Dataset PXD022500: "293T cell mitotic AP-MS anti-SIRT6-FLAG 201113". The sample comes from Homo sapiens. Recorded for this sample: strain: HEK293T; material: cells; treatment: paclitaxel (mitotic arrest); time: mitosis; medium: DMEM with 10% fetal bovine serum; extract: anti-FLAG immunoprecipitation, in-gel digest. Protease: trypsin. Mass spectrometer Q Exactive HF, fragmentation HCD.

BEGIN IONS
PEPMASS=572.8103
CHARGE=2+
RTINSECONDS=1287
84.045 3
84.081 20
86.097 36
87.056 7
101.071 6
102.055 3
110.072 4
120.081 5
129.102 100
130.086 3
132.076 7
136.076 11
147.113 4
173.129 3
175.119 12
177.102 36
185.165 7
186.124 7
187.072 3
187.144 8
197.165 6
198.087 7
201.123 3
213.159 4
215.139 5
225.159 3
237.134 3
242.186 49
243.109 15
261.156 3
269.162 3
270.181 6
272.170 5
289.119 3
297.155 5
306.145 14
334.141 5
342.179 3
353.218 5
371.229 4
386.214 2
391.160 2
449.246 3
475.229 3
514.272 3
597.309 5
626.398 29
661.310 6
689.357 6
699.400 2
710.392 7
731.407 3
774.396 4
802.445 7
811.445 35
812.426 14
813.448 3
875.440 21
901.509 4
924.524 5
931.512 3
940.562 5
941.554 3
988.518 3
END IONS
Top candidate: [Carbamidomethyl]-VITIM[Oxidation]QNPR
Match confidence: medium
Observed mass: 1143.606 Da
Assignments: 84.045 is Q-NH3 immonium, 86.097 is L/I immonium, 87.056 is N immonium, 101.071 is Q immonium, 129.102 is a1+, 175.119 is y1+, 187.144 is IT-CO internal, 215.139 is IT internal, 242.186 is a2+, 243.109 is QN internal, 270.181 is b2+, 272.170 is y2+, 353.218 is b3-H2O+, 371.229 is b3+, 386.214 is y3+, 514.272 is y4+, 597.309 is y5-CH4SO+, 661.310 is y5+, 710.392 is y6-CH4SO+, 774.396 is y6+, 811.445 is y7-CH4SO+, 875.440 is y7+, 924.524 is y8-CH4SO+, 988.518 is y8+